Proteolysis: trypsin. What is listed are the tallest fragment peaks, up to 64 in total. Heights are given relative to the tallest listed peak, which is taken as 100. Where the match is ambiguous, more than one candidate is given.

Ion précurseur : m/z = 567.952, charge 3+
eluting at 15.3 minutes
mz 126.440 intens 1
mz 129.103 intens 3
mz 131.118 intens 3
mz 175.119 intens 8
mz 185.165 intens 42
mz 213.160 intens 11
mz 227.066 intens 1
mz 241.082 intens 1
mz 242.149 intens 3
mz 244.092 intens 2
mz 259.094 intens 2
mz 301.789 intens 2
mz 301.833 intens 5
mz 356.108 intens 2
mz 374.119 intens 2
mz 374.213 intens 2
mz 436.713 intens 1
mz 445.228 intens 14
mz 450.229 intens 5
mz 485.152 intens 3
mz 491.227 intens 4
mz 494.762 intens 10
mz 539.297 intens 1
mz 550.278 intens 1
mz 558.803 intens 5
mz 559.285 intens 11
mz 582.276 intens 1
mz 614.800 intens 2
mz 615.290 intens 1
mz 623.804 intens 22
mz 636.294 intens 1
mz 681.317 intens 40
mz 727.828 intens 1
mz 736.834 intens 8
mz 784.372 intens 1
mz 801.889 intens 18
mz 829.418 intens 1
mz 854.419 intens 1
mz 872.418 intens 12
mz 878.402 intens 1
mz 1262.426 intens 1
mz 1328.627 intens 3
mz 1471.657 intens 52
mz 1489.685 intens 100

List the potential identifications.
VLQDEEVPRGESSTR - almost certain, 99%

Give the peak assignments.
- y1, 175.119
- a2, 185.165
- b2, 213.160
- int EE-H2O, 241.082
- int LQ, 242.149
- int QD, 244.092
- int EE, 259.094
- int DEE-H2O, 356.108
- int DEE, 374.119
- y8-NH3^2+, 436.713
- y8^2+, 445.228
- y4, 450.229
- y9^2+, 494.762
- y10-H2O^2+, 550.278
- y10^2+, 559.285
- y11-H2O^2+, 614.800
- y11-NH3^2+, 615.290
- y11^2+, 623.804
- y6, 636.294
- y12^2+, 681.317
- y13-NH3^2+, 736.834
- y14^2+, 801.889
- y8-NH3, 872.418
- y13, 1489.685